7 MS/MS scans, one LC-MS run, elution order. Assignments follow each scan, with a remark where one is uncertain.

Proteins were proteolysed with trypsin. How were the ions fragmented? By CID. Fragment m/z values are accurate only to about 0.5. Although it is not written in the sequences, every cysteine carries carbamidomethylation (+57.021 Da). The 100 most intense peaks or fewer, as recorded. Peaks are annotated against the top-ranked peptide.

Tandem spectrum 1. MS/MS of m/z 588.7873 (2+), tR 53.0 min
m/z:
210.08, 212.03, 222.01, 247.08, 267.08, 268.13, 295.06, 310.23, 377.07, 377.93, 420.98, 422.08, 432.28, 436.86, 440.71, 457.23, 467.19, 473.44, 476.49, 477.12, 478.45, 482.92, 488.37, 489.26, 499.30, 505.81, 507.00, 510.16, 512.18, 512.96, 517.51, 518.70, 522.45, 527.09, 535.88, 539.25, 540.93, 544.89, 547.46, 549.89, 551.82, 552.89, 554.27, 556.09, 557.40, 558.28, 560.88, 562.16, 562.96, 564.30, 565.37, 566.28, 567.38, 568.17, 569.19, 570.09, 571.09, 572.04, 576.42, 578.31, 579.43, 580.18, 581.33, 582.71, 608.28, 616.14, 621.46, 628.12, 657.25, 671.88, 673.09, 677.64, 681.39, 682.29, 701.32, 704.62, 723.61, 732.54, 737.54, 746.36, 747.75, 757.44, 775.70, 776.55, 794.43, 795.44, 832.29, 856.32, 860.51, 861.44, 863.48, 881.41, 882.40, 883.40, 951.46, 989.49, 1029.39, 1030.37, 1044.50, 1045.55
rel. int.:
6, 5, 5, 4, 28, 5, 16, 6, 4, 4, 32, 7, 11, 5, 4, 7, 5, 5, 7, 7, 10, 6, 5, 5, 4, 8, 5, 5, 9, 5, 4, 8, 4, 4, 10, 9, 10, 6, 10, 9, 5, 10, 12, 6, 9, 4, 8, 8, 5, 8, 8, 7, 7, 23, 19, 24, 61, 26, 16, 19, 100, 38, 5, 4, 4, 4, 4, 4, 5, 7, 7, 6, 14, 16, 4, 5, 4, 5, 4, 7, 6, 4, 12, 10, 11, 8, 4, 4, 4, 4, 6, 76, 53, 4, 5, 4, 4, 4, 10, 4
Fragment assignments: {"579.43": "precursor-H2O++", "881.41": "y7", "882.40": "y7 13C", "580.18": "precursor-NH3++", "267.08": "a2", "568.17": "y4", "295.06": "b2", "681.39": "y5", "794.43": "y6", "1044.50": "y8", "477.12": "b4-H2O", "310.23": "y2", "863.48": "y7-H2O", "608.28": "b5", "1029.39": "b8", "1045.55": "y8 13C"}
Proposed peptide: MYSLIEEYK isolated at M+1
Chance of being right: 99%
Theoretical neutral mass: 1174.5580 Da | Residues the ladder does not order: none

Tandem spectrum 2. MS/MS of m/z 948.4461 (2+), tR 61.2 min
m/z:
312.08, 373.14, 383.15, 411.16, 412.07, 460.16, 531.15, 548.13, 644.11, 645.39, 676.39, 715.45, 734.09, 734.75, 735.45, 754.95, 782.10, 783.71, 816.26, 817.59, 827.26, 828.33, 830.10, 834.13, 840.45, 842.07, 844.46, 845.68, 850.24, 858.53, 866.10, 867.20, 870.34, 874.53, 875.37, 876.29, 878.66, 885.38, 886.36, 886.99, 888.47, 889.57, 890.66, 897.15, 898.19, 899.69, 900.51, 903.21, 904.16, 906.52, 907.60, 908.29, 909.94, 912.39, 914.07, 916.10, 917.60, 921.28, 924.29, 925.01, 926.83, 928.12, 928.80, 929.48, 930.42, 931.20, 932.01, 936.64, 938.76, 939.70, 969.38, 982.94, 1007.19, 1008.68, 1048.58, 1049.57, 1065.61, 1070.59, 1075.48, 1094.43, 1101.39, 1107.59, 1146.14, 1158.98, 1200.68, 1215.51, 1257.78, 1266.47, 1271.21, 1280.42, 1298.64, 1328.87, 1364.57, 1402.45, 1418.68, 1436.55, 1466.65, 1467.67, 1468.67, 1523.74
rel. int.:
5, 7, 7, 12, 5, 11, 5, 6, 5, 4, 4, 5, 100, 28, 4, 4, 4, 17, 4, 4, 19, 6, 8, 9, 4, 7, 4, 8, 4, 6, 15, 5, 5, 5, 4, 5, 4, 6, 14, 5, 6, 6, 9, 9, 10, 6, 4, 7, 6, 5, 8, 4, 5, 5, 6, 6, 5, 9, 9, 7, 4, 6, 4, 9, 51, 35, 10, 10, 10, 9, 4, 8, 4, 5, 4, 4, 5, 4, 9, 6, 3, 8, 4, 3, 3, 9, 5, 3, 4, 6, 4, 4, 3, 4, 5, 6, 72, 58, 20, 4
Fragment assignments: {"734.09": "y13++", "1466.65": "y13", "1467.67": "y13 13C", "827.26": "y15++", "783.71": "y14++", "411.16": "b4-H2O", "460.16": "y4", "938.76": "precursor-H2O++", "1107.59": "y10", "373.14": "y3", "885.38": "b8-NH3", "531.15": "y5", "715.45": "y7", "312.08": "b3-H2O", "1418.68": "b13-NH3", "1065.61": "b9", "412.07": "b4-H2O 13C", "1364.57": "b12"}
Proposed peptide: LESVPDM[Oxidation]NYDALASTPR isolated at M+1
Chance of being right: 98%
Theoretical neutral mass: 1893.8778 Da | Residues the ladder does not order: L1-E2, P5-M7, N8-Y9, A11-L12, T15-R17

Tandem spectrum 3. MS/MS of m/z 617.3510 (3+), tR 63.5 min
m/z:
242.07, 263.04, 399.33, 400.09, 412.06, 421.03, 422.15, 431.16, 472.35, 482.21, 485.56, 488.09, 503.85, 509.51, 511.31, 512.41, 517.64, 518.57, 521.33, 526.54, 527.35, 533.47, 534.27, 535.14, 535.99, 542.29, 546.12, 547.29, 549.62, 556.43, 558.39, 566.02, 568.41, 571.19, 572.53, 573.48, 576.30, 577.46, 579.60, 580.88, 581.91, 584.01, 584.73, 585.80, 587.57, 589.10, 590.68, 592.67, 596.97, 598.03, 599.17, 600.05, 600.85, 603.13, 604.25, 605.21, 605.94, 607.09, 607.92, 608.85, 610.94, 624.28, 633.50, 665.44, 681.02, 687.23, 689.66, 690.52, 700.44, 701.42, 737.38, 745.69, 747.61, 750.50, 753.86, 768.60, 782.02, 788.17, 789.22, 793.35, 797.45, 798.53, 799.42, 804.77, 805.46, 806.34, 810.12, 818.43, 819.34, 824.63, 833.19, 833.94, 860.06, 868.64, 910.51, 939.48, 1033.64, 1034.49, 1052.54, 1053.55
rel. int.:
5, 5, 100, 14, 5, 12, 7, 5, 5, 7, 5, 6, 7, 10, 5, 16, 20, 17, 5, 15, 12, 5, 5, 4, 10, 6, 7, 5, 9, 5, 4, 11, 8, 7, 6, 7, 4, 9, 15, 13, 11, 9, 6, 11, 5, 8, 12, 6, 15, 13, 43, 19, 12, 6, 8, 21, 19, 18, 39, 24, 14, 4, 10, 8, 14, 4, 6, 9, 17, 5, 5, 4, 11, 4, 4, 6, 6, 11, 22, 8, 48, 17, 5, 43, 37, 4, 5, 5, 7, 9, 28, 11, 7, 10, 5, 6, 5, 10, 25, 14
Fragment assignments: {"399.33": "y7++", "797.45": "y7", "833.19": "y15++", "1052.54": "b10", "798.53": "y7 13C", "700.44": "y6", "579.60": "y16+++", "1053.55": "b10 13C", "868.64": "y16++", "939.48": "b9", "737.38": "b7-H2O", "701.42": "y6 13C", "910.51": "y8", "753.86": "b14++"}
Proposed peptide: LASFQHAPSIPPFIVPK isolated at M+1
Chance of being right: 99%
Theoretical neutral mass: 1848.0298 Da | Residues the ladder does not order: S3-S9, P12-I14, V15-K17

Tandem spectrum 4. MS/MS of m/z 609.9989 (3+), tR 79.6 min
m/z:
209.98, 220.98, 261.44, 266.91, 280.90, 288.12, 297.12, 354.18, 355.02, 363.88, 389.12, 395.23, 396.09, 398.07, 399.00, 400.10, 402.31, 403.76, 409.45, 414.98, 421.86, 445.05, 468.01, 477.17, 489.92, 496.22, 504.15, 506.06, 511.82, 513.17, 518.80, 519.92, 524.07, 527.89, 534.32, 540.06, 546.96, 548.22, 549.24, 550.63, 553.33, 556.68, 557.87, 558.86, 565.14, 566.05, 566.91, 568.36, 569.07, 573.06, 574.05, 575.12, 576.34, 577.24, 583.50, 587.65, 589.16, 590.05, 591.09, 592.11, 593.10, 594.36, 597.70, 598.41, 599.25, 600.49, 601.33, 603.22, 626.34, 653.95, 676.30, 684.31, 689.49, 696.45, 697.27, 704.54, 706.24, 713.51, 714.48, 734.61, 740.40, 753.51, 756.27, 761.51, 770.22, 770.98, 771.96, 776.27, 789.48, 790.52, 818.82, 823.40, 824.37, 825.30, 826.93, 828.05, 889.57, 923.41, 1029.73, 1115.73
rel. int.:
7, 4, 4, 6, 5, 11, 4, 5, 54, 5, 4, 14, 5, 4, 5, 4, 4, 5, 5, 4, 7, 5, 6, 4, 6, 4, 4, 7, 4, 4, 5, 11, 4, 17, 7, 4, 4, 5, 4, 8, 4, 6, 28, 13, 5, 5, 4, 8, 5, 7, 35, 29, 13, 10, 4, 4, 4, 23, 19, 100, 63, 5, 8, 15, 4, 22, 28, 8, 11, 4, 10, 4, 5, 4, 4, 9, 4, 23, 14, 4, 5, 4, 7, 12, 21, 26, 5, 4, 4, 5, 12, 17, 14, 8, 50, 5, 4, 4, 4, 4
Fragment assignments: {"826.93": "b15++", "601.33": "y10++", "557.87": "y9++", "713.51": "b7", "770.22": "b14++", "598.41": "a6", "395.23": "y6++", "761.51": "b14-H2O++", "519.92": "b10++", "288.12": "y2", "626.34": "b6", "676.30": "y5", "548.22": "y4", "789.48": "y6", "513.17": "b5"}
Proposed peptide: QQAANISPEVIQM[Oxidation]LLR isolated at M+1
Chance of being right: 99%
Theoretical neutral mass: 1825.9720 Da | Residues the ladder does not order: Q1-N5, P8-V10, M13-L14

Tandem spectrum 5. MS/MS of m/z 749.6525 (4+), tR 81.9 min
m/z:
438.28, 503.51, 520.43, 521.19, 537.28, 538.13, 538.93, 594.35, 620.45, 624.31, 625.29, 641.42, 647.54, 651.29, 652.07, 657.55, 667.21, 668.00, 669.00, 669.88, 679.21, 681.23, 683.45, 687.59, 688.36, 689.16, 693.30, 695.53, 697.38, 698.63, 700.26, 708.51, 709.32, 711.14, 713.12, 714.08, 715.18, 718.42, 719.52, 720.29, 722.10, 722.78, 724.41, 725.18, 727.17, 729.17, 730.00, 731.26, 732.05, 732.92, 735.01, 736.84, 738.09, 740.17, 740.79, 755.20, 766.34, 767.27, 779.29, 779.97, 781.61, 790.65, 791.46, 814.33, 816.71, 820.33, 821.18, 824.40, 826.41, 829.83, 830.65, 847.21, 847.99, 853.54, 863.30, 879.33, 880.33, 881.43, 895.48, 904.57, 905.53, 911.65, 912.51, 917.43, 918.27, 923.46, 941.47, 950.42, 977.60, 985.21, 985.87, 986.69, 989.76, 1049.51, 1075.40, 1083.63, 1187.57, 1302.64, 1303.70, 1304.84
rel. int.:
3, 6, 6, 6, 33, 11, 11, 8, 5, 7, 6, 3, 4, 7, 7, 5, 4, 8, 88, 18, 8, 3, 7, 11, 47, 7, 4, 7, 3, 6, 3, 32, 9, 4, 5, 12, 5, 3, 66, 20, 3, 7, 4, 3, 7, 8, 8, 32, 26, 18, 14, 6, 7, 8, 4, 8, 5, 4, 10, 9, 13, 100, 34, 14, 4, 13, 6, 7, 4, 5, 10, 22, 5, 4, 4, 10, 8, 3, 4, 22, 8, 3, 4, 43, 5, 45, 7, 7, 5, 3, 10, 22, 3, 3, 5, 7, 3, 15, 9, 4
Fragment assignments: {"790.65": "y16++", "669.00": "y13++", "719.52": "y14++", "923.46": "y27+++", "537.28": "b5", "708.51": "b13++", "847.21": "y17++", "904.57": "y18++", "1302.64": "b12", "735.01": "b14-H2O++", "781.61": "y16-H2O++", "820.33": "y24+++", "538.13": "b5 13C", "985.87": "y19++", "779.29": "b15++", "1303.70": "b12 13C", "1083.63": "y10", "941.47": "y8", "824.40": "b8", "624.31": "b6", "826.41": "y7", "911.65": "b9", "1187.57": "b11", "438.28": "b4"}
Proposed peptide: LNPLVSSLSLYDIAATPGVAADVSHINTR isolated at M+1
Chance of being right: 99%
Theoretical neutral mass: 2993.5822 Da | Residues the ladder does not order: L1-N2, P3-L4, S7-L8, P17-V19, V23-R29

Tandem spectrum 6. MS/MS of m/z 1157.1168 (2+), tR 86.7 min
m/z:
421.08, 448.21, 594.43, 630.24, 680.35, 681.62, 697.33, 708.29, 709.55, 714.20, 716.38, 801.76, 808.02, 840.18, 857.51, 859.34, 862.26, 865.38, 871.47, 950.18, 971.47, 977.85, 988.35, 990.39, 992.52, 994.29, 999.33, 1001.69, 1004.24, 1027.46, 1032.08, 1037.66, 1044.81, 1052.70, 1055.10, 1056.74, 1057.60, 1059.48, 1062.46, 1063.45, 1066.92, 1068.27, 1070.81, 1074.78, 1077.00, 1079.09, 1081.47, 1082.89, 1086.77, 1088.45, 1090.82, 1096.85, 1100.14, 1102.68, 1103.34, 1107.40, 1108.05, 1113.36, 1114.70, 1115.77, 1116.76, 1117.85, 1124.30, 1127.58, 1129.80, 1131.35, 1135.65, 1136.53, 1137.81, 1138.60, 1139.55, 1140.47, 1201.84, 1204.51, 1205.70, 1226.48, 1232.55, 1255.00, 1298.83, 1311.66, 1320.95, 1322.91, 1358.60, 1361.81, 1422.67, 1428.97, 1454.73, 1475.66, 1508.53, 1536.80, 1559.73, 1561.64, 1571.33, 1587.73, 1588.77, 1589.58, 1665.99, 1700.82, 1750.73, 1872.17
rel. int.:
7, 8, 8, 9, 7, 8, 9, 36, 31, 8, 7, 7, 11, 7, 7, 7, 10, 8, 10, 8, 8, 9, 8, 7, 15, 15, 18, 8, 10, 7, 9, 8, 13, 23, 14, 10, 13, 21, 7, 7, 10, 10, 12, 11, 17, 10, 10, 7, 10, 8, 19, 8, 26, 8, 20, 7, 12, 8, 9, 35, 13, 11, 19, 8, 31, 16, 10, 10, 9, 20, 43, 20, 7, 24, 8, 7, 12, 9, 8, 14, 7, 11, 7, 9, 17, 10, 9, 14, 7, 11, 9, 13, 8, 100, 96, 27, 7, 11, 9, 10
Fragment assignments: {"1587.73": "y15", "1588.77": "y15 13C", "708.29": "b7-NH3", "1100.14": "y21++", "1204.51": "y11", "992.52": "y19++", "1700.82": "y16", "630.24": "y6", "697.33": "a7", "594.43": "b6-H2O", "1205.70": "y11 13C", "1037.66": "b10", "1665.99": "b16-NH3"}
Proposed peptide: LNTLGLLPTNASDWVSSLSPAR isolated at M+1
Chance of being right: 55%

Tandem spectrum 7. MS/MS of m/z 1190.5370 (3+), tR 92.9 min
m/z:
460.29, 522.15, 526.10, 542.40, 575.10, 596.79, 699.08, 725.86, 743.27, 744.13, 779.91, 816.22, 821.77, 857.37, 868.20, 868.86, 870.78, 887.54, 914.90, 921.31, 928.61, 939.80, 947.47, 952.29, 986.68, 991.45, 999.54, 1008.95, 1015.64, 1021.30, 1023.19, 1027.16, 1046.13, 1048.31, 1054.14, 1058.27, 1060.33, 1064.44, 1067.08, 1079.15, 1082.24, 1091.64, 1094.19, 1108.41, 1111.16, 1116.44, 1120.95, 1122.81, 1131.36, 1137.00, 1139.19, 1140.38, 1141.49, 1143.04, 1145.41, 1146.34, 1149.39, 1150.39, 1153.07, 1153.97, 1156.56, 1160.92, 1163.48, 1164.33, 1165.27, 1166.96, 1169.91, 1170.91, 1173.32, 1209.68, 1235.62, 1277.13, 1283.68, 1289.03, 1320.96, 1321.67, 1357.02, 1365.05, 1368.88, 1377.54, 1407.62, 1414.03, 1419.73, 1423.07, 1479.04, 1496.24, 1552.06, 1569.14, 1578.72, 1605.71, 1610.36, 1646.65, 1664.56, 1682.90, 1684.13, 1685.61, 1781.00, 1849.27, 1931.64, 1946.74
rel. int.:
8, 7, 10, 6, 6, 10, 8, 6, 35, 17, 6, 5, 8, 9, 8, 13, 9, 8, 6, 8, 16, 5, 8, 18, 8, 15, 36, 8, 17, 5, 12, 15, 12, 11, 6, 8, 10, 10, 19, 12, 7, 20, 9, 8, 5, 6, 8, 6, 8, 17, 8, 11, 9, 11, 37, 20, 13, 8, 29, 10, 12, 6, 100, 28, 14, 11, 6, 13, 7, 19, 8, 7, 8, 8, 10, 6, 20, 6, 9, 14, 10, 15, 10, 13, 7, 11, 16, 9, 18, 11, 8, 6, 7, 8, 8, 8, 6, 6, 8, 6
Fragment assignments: {"1163.48": "b10", "999.54": "y10", "743.27": "y7", "1164.33": "b10 13C", "1357.02": "b25++", "744.13": "y7 13C", "928.61": "y9", "1414.03": "b26++", "1079.15": "b18++", "1496.24": "y28++", "1320.96": "b24++", "1064.44": "b9", "857.37": "y8", "1685.61": "b14", "460.29": "y4", "1682.90": "y31-H2O++", "542.40": "y5-NH3"}
Proposed peptide: DAEVYEEDLVDYDEEVENAVDGAAANPSVDVVK isolated at M+1
Chance of being right: 85%
Alternative assignments: DAEVYEEDLVDYDEEVEN[Deamidated]AVDGAAANPSVDVVK (confidence 5%)
Either deamidation, or the instrument picked a heavier isotope.
Theoretical neutral mass: 3567.5900 Da | Residues the ladder does not order: D1-Y5, E6-L9, D11-E14, E15-N18, A19-A23, P27-V29, D30-K33